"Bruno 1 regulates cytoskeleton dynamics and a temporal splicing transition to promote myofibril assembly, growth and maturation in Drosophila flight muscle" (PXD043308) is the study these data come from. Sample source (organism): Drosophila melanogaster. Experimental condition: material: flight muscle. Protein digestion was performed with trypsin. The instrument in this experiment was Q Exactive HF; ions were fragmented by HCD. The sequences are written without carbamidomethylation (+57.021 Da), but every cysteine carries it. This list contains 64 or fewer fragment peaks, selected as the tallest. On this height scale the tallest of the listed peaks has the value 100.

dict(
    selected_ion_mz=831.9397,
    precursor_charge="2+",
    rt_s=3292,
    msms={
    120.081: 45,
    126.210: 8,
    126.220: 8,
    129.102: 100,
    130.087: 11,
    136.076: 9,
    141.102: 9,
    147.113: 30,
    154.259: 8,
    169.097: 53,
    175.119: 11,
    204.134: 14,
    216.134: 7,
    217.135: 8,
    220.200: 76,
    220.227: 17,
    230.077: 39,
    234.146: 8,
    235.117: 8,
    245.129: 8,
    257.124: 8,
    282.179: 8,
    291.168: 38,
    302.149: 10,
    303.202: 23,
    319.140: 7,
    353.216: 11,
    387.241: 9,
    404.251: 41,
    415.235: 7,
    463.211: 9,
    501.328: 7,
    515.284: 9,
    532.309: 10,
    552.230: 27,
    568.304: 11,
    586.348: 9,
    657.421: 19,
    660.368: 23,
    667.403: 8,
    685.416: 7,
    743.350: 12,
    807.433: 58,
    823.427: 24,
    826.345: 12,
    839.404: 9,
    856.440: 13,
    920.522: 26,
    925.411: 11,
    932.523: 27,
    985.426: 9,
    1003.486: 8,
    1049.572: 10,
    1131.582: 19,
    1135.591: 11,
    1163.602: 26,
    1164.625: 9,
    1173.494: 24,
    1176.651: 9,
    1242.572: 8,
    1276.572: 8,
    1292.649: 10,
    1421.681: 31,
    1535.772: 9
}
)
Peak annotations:
147.113	y1
234.146	y2
291.168	y3
404.251	y4
532.309	y5
660.368	y6
807.433	y7
920.522	y8
1049.572	y9
1163.602	y10
1292.649	y11
1421.681	y12
743.350	b6
856.440	b7
1131.582	b9
129.102	y1-H2O
130.087	y1-NH3
216.134	y2-H2O
515.284	y5-NH3
353.216	b3-H2O
839.404	b7-NH3
823.427	parent-NH3++
257.124	internal QQ
120.081	Imm-F
Hits:
1. KLEENEIFQQLGSK, 99%
Molecular formula: C73H119N19O25; Theoretical neutral mass: 1661.8625 Da; Precursor error: +1.4 ppm; Share of listed intensity explained: 50%; Protein: Uncharacterized protein, isoform C (CK02422a, A1Z8L7); Protein's organism: Drosophila melanogaster; Residues whose order the peaks leave open: K1-L2